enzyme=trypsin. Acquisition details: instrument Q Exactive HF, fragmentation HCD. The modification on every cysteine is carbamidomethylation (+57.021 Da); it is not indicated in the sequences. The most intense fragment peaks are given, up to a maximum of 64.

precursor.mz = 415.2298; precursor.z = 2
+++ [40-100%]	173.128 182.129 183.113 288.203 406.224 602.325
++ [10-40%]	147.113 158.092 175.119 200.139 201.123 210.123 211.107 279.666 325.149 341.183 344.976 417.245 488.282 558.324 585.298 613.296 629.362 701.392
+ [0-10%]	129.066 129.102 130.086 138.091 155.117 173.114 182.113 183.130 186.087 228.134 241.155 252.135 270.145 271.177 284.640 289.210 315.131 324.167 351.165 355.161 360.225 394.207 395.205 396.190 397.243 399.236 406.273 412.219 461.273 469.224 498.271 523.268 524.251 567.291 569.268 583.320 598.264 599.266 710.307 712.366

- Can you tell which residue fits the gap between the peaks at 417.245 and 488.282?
  Gap of 71.037 observed, consistent with residue mass 71.037 for alanine (A).

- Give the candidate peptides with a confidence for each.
  QVNAEIR
P(correct): 99%

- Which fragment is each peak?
  y1-NH3	158.092
y1	175.119
internal-NA	186.087
a2	200.139
b2-H2O	210.123
b2-NH3	211.107
b2	228.134
y2-NH3	271.177
y2	288.203
internal-NAE	315.131
b3-H2O	324.167
b3-NH3	325.149
b4-H2O	395.205
b4-NH3	396.190
y3-H2O	399.236
prec-H2O 2+	406.224
y3	417.245
y4	488.282
b5-H2O	524.251
y5-NH3	585.298
y5	602.325
y6	701.392

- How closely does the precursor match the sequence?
  m/z calculated: 415.2300. Resulting error: -0.4 ppm.